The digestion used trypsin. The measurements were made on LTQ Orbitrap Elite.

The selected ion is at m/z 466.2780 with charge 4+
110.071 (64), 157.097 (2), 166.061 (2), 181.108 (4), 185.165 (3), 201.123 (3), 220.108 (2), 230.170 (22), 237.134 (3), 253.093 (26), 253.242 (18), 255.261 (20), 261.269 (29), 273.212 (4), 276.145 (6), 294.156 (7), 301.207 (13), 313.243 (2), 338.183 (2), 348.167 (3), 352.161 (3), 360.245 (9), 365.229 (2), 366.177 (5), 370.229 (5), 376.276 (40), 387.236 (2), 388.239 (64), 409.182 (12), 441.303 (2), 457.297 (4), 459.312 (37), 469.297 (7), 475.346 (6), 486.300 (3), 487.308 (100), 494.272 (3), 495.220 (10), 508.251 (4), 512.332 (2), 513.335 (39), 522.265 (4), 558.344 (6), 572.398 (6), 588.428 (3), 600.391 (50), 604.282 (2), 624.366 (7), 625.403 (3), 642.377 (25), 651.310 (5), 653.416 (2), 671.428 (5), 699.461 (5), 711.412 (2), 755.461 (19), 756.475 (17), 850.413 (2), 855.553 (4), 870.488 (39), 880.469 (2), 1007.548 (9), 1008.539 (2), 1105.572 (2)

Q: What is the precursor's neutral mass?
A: 1861.083 Da [(m/z − 1.00728) × 4].

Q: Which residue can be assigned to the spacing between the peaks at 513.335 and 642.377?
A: The gap comes to 129.042. The residue that fits is glutamate (E), residue mass 129.043.

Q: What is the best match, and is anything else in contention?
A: [TMT6plex]-ASVLVGVHDLEHK[TMT6plex], probability 99%

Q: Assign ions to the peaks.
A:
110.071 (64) H immonium, 157.097 (2) internal-VG, 166.061 (2) ?, 181.108 (4) ?, 185.165 (3) ?, 201.123 (3) ?, 220.108 (2) ?, 230.170 (22) whole tag, 237.134 (3) internal-VH, 253.093 (26) internal-HD, 253.242 (18) ?, 255.261 (20) ?, 261.269 (29) ?, 273.212 (4) a1, 276.145 (6) ?, 294.156 (7) internal-GVH, 301.207 (13) b1, 313.243 (2) ?, 338.183 (2) ?, 348.167 (3) ?, 352.161 (3) internal-VHD, 360.245 (9) a2, 365.229 (2) ?, 366.177 (5) internal-HDL, 370.229 (5) b2-H2O, 376.276 (40) y1, 387.236 (2) ?, 388.239 (64) b2, 409.182 (12) internal-GVHD, 441.303 (2) ?, 457.297 (4) ?, 459.312 (37) a3, 469.297 (7) b3-H2O, 475.346 (6) ?, 486.300 (3) ?, 487.308 (100) b3, 494.272 (3) ?, 495.220 (10) internal-HDLE, 508.251 (4) ?, 512.332 (2) ?, 513.335 (39) y2, 522.265 (4) ?, 558.344 (6) ?, 572.398 (6) a4, 588.428 (3) ?, 600.391 (50) b4, 604.282 (2) ?, 624.366 (7) y3-H2O, 625.403 (3) ?, 642.377 (25) y3, 651.310 (5) ?, 653.416 (2) ?, 671.428 (5) ?, 699.461 (5) b5, 711.412 (2) ?, 755.461 (19) y4, 756.475 (17) b6, 850.413 (2) ?, 855.553 (4) b7, 870.488 (39) y5, 880.469 (2) ?, 1007.548 (9) y6, 1008.539 (2) ?, 1105.572 (2) ?